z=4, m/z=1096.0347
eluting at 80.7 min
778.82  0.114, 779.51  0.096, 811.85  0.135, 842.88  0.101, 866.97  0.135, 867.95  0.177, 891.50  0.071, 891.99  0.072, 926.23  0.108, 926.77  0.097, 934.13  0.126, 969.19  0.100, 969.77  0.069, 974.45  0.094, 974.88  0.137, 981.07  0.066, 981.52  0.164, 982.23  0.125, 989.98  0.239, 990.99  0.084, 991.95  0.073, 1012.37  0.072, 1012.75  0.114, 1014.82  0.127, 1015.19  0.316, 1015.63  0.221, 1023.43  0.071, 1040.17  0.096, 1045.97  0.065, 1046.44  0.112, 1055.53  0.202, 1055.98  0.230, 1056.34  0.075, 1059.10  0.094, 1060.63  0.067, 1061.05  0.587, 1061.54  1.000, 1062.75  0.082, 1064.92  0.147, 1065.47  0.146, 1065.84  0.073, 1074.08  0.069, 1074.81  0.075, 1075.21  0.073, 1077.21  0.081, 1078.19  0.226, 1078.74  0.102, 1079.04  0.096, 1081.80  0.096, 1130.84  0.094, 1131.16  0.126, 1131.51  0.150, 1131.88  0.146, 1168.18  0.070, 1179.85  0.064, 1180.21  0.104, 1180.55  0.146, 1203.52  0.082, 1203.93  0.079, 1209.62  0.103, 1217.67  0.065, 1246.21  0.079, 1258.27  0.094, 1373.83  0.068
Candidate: none found
Neutral mass: 4380.110 Da

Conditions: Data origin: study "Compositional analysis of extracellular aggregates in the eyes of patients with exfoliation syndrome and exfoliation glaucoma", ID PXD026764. Sample origin: Homo sapiens. The digestion used trypsin. Fragmentation was carried out by CID, with Orbitrap Fusion as the instrument. Fragments were measured at unit resolution, so match them within 0.5 m/z.